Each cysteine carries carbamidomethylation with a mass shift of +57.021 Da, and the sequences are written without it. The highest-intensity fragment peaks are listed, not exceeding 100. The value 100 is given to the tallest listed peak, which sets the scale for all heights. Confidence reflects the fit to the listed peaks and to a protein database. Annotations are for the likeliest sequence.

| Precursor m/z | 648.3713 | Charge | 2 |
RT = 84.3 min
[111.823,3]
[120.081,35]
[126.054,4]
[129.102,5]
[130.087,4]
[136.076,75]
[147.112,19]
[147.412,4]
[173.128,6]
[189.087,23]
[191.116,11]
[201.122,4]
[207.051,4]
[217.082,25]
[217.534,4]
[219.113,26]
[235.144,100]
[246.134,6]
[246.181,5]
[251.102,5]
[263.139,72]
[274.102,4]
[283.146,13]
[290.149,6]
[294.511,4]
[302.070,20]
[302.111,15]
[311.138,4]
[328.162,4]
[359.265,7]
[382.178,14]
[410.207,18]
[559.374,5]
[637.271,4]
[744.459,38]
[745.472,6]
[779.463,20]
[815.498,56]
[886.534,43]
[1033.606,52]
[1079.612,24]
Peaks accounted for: 147.112 -> y1; 246.181 -> y2; 359.265 -> y3; 744.459 -> y7; 815.498 -> y8; 886.534 -> y9; 1033.606 -> y10; 263.139 -> b2; 410.207 -> b3; 129.102 -> y1-H2O; 130.087 -> y1-NH3; 235.144 -> a2; 173.128 -> int SL-CO; 191.116 -> int FA-CO; 201.122 -> int SL; 219.113 -> int FA; 283.146 -> int YF-CO; 290.149 -> int FAA; 311.138 -> int YF; 328.162 -> int AAGQ; 382.178 -> int YFA; 120.081 -> F immonium; 136.076 -> Y immonium
Interpretation: VYFAAGQSLLVK (secure, 99%)
Elemental formula: C62H98N14O16
Precursor error: -0.4 ppm
Explained intensity: 78%
Bonds covered: 7 of 11
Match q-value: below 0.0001
Organism: Liquorilactobacillus hordei
Precursor neutral mass: 1294.728 Da
Residues the ladder does not order: V1-Y2, G6-L9

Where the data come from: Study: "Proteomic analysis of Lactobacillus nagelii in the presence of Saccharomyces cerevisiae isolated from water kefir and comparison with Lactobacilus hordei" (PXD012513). Proteins were digested with trypsin. Acquisition details: instrument Q Exactive HF, fragmentation HCD.